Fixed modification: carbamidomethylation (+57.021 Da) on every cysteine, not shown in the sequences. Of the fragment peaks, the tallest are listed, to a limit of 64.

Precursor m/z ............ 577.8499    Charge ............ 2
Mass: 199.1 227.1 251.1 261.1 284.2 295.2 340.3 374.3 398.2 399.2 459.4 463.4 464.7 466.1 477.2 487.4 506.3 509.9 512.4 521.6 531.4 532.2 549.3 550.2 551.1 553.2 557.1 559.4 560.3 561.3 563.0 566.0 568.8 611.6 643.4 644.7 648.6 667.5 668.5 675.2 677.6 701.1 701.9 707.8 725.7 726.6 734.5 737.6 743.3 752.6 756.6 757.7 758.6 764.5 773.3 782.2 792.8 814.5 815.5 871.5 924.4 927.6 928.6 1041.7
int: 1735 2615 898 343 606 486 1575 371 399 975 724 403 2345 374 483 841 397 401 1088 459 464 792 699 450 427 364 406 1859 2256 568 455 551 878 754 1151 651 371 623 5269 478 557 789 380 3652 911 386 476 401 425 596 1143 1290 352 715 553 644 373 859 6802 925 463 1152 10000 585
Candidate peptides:
1) LLLFGVLDEK[+8.0142], confident, 99%
Modifications: a heavy SILAC label on K10; Chemical formula: C49[13C]6H91N9[15N]2O15; Explained intensity: 49%; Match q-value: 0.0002; Measured neutral mass: 1153.685 Da
Assignments:
- 928.6: y8
- 815.5: y7
- 668.5: y6
- 199.1: a2
- 340.3: b3
- 643.4: b6
- 756.6: b7
- 512.4: y4
- 399.2: y3
- 871.5: b8
- 568.8: precursor-H2O^2
- 487.4: b4
- 611.6: y5
- 459.4: a4
- 284.2: y2
- 1041.7: y9

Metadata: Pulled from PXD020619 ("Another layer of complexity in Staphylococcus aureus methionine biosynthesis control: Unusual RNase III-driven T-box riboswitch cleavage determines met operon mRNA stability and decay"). Biological source: Staphylococcus aureus subsp. aureus str. Newman. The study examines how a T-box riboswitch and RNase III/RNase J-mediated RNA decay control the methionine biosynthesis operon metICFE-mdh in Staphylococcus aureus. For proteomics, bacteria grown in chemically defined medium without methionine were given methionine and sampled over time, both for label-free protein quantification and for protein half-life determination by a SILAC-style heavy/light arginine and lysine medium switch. The peptides result from digestion with trypsin. Fragmented using CID. Fragment m/z values are accurate only to about 0.5.